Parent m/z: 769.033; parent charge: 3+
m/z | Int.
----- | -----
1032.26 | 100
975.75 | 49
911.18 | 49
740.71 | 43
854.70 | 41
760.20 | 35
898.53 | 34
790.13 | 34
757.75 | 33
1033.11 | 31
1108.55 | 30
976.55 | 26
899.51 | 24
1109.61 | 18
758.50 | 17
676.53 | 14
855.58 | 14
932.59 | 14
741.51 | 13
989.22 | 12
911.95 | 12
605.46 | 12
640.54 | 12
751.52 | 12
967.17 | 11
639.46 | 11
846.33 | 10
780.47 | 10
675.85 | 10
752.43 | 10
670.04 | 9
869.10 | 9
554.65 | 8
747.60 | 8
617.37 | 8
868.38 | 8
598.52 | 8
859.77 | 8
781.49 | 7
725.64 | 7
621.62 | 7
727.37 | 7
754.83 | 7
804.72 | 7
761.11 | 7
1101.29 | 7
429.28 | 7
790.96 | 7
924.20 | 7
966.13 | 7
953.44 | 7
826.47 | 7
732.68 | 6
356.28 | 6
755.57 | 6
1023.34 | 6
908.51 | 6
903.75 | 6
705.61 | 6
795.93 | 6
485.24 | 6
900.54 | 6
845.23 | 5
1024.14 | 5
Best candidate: NQLELEVENM[+15.9949]GAHLNAYTSR
Certainty: 90%
Chemical formula: C96H153N29O35S
Bond coverage: 7 of 19
Measured neutral mass: 2304.077 Da
Residues the ladder does not order: N1-Q2, N9-R20
Peak annotations: 675.85 [y12(2+)], 740.71 [y13(2+)], 790.13 [y14(2+)], 854.70 [y15(2+)], 911.18 [y16(2+)], 975.75 [y17(2+)], 1032.26 [y18(2+)], 485.24 [b4], 727.37 [b6], 826.47 [b7]

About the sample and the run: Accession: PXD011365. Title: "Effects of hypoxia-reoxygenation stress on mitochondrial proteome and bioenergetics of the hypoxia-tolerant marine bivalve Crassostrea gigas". Species: Magallana gigas. Conditions of this sample: material: gill mitochondria; extract: phosphoprotein-enriched mitochondrial proteins. The peptides result from digestion with trypsin. Expect fragment mass errors of up to 0.5 m/z.